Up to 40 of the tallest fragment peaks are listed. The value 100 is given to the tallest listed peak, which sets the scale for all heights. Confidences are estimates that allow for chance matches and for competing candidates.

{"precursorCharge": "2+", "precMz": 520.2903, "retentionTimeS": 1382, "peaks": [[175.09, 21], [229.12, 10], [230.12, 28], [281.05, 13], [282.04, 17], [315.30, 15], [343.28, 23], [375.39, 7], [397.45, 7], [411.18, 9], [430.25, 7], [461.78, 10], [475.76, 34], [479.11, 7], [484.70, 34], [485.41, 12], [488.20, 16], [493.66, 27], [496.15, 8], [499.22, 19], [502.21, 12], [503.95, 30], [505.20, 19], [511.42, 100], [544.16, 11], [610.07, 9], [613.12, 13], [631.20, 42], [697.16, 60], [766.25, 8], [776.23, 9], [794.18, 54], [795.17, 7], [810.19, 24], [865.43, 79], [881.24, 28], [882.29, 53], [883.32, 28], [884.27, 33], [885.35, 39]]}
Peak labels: 175.09 = y1 +R, 496.15 = y4 +SYA, 610.07 = y5 +N, 697.16 = y6 +S, 343.28 = b1 +(+229.16)-I, 430.25 = b2 +S, 544.16 = b3 +N, 631.20 = b4 +S, 794.18 = b5 +Y, 865.43 = b6 +A, 229.12 = y2-17, 479.11 = y4-17, 613.12 = b4-18, 776.23 = b5-18, 315.30 = a1, 766.25 = a5, 511.42 = parent-18^2, 795.17 = b5 13C
Proposed sequence: (+229.16)-ISNSYAR [near certain]
Chemical formula: C42[13C]4H75N12[15N]O14 | Matched intensity: 49% | Bond coverage: 6 of 6 | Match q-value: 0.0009 | Protein: Contactin-4 (Cntn4, Q69Z26) | Residues: 992-998 | Species: Mus musculus | Order not fixed by the main ion series: none

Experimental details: Species of origin: Mus musculus. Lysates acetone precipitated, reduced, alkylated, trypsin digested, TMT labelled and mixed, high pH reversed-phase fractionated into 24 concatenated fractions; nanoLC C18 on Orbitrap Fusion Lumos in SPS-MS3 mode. The peptides result from digestion with trypsin. For these spectra the fragmentation method was CID. Fragment tolerance: 0.5 m/z.